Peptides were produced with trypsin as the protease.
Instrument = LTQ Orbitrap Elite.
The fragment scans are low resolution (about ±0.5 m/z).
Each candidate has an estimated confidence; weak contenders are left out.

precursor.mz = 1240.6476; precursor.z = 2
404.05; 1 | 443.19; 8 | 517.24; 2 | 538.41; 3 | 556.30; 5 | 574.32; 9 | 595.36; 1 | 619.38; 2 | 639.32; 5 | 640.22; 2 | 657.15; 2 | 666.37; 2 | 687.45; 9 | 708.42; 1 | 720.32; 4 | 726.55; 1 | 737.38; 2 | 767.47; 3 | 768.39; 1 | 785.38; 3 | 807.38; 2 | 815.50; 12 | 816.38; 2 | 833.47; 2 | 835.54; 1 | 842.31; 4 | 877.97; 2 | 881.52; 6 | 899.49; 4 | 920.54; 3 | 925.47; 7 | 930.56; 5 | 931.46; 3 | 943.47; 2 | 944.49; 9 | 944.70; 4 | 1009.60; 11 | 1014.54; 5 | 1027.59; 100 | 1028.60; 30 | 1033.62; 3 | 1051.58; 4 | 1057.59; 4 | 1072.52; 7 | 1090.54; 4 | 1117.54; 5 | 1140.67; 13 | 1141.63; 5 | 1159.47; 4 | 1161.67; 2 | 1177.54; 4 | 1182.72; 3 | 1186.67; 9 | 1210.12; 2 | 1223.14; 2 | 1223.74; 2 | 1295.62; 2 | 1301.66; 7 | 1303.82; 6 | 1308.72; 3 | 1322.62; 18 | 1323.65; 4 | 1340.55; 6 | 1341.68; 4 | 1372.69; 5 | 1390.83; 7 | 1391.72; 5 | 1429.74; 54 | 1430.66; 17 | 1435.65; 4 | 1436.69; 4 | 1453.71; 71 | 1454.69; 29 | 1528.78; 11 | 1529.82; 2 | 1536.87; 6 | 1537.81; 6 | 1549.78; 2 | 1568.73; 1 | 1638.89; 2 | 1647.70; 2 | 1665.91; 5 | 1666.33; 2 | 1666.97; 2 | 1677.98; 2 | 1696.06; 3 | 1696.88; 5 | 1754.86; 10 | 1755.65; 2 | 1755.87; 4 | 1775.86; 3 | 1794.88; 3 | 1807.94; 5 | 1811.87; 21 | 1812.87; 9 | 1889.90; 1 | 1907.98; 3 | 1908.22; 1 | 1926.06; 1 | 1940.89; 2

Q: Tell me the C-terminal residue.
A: Arginine [R].

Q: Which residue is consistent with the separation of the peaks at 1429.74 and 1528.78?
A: Measured gap 99.04 versus residue mass 99.07: a match to valine (V).

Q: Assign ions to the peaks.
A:
y(5)-H2O: 556.30
y(5): 574.32
y(6): 687.45
b(7)-H2O: 708.42
y(8): 815.50
y(8) 13C: 816.38
y(9): 944.49
y(20)++: 1014.54
b(10)-H2O: 1033.62
b(10): 1051.58
y(10): 1057.59
b(12)-H2O: 1161.67
y(11): 1186.67
y(12): 1301.66
y(13): 1372.69
y(14): 1429.74
y(14) 13C: 1430.66
y(15): 1528.78
y(15) 13C: 1529.82
b(15): 1536.87
b(15) 13C: 1537.81
b(16): 1665.91
y(17): 1754.86
b(18)-H2O: 1775.86
y(18)-NH3: 1794.88
y(18): 1811.87
y(18) 13C: 1812.87

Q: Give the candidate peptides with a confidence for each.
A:
1) LLILSEGPEVGADEIEGALGLDNR, 99%

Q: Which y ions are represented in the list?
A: y5, y6, y8, y9, y10, y11, y12, y13, y14, y15, y17, y18 and y20.